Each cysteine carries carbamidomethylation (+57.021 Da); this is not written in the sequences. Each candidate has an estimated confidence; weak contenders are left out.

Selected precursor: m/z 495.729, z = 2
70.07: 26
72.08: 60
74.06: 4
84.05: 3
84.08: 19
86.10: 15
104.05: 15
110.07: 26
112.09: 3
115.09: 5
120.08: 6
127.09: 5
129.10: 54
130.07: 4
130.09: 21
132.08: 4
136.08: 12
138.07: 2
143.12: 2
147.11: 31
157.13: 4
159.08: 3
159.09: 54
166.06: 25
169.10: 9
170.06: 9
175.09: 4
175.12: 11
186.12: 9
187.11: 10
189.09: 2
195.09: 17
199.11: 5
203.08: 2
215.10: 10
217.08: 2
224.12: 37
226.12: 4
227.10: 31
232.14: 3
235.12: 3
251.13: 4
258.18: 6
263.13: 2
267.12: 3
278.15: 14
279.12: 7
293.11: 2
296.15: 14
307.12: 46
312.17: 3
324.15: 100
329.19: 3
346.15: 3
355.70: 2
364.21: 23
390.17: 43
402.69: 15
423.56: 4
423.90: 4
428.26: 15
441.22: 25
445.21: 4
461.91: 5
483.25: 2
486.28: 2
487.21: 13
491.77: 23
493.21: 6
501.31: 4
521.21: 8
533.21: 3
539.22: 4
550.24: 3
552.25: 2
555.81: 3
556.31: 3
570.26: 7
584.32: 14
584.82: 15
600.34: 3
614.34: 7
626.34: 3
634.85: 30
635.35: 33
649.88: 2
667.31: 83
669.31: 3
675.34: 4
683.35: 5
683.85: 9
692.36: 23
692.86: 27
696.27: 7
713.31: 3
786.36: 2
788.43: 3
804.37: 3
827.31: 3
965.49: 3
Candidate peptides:
#1 WHPEYMK - 0.99
Modifications: none
Molecular formula: C47H63N11O11S
Explained intensity: 47%
Source protein: Valine--tRNA ligase (valS, Q0RP11)
Location: 433-439
Taxon: Frankia alni
Measured neutral mass: 989.443 Da
Fragment ions:
  70.07 Imm-P
  84.05 Imm-E-H2O
  84.08 Imm-K-NH3
  104.05 Imm-M
  110.07 Imm-H
  129.10 y1-H2O
  130.09 y1-NH3
  136.08 Imm-Y
  147.11 y1
  159.09 Imm-W
  278.15 y2
  296.15 a2
  324.15 b2
  390.17 int. PEY
  402.69 y6++
  441.22 y3
  487.21 precursor-NH3++
  521.21 int. PEYM
  550.24 b4
  552.25 y4-H2O
  570.26 y4
  667.31 y5
  713.31 b5
  786.36 y6-H2O
  804.37 y6

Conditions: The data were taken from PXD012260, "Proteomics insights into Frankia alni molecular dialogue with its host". Organism(s): Frankia alni ACN14a. Sample conditions: strain: ACN14a. The digesting enzyme was trypsin. Spectra were acquired on Q Exactive.